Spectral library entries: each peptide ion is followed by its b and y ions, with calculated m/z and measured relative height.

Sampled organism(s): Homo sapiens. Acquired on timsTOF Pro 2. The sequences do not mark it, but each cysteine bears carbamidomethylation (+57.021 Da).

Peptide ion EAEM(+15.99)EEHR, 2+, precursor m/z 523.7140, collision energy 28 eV
pico 312.178 intens. 41 "y2"
pico 330.130 intens. 83 "b3"
pico 441.220 intens. 100 "y3"
pico 477.165 intens. 20 "b4"
pico 570.263 intens. 63 "y4"
pico 717.298 intens. 63 "y5"
pico 846.341 intens. 59 "y6"
pico 917.378 intens. 52 "y7"

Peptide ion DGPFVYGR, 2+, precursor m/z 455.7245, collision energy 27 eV
pico 232.140 intens. 42 "y2"
pico 270.108 intens. 39 "b3"
pico 395.204 intens. 59 "y3"
pico 494.272 intens. 100 "y4"
pico 641.341 intens. 55 "y5"
pico 679.309 intens. 9 "b6"
pico 738.393 intens. 38 "y6"

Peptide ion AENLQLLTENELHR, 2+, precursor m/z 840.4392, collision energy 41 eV
pico 312.178 intens. 97 "y2"
pico 315.130 intens. 43 "b3"
pico 425.262 intens. 16 "y3"
pico 428.214 intens. 79 "b4"
pico 554.305 intens. 35 "y4"
pico 556.273 intens. 57 "b5"
pico 668.347 intens. 41 "y5"
pico 669.357 intens. 68 "b6"
pico 782.441 intens. 35 "b7"
pico 797.390 intens. 75 "y6"
pico 898.438 intens. 100 "y7"
pico 1011.522 intens. 35 "y8"
pico 1012.531 intens. 65 "b9"
pico 1124.606 intens. 47 "y9"
pico 1126.574 intens. 65 "b10"
pico 1252.664 intens. 31 "y10"

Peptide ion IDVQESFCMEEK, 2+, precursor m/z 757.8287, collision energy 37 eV
pico 229.118 intens. 45 "b2"
pico 276.155 intens. 44 "y2"
pico 328.187 intens. 100 "b3"
pico 405.198 intens. 33 "y3"
pico 456.245 intens. 95 "b4"
pico 536.238 intens. 43 "y4"
pico 585.288 intens. 24 "b5"
pico 672.320 intens. 24 "b6"
pico 696.269 intens. 26 "y5"
pico 819.388 intens. 18 "b7"
pico 843.338 intens. 58 "y6"
pico 930.370 intens. 34 "y7"
pico 979.419 intens. 20 "b8"
pico 1059.412 intens. 48 "y8"
pico 1187.471 intens. 39 "y9"

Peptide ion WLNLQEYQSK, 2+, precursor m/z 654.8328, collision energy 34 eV
pico 300.171 intens. 60 "b2"
pico 414.214 intens. 70 "b3"
pico 527.298 intens. 30 "b4"
pico 654.309 intens. 100 "y5"
pico 655.356 intens. 14 "b5"
pico 895.452 intens. 54 "y7"
pico 1009.495 intens. 36 "y8"

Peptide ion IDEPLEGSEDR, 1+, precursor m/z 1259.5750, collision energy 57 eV
pico 290.146 intens. 52 "y2"
pico 358.161 intens. 75 "b3"
pico 506.221 intens. 55 "y4"
pico 563.242 intens. 100 "y5"
pico 568.298 intens. 25 "b5"
pico 692.285 intens. 57 "y6"
pico 805.369 intens. 50 "y7"
pico 902.421 intens. 80 "y8"
pico 1031.464 intens. 95 "y9"

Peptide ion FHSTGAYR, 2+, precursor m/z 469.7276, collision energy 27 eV
pico 285.135 intens. 33 "b2"
pico 372.167 intens. 17 "b3"
pico 466.241 intens. 24 "y4"
pico 530.236 intens. 6 "b5"
pico 567.289 intens. 45 "y5"
pico 654.321 intens. 100 "y6"
pico 791.379 intens. 16 "y7"

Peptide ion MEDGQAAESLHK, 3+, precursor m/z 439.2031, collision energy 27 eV
pico 242.648 intens. 26 "y4++"
pico 261.090 intens. 9 "b2"
pico 284.172 intens. 41 "y2"
pico 342.687 intens. 46 "y6++"
pico 376.117 intens. 33 "b3"
pico 378.206 intens. 51 "y7++"
pico 433.139 intens. 16 "b4"
pico 470.746 intens. 39 "y9++"
pico 484.288 intens. 32 "y4"
pico 561.197 intens. 32 "b5"
pico 592.781 intens. 100 "y11++"
pico 613.330 intens. 26 "y5"
pico 632.234 intens. 18 "b6"
pico 684.367 intens. 39 "y6"
pico 755.405 intens. 23 "y7"
pico 883.463 intens. 23 "y8"

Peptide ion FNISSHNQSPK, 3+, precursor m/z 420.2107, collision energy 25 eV
pico 244.166 intens. 18 "y2"
pico 331.198 intens. 80 "y3"
pico 355.683 intens. 100 "y6++"
pico 399.199 intens. 77 "y7++"
pico 442.715 intens. 83 "y8++"
pico 459.256 intens. 34 "y4"
pico 462.235 intens. 42 "b4"
pico 499.257 intens. 98 "y9++"
pico 549.267 intens. 43 "b5"
pico 556.278 intens. 55 "y10++"
pico 573.299 intens. 62 "y5"
pico 686.326 intens. 17 "b6"
pico 710.358 intens. 63 "y6"
pico 797.390 intens. 69 "y7"
pico 884.422 intens. 63 "y8"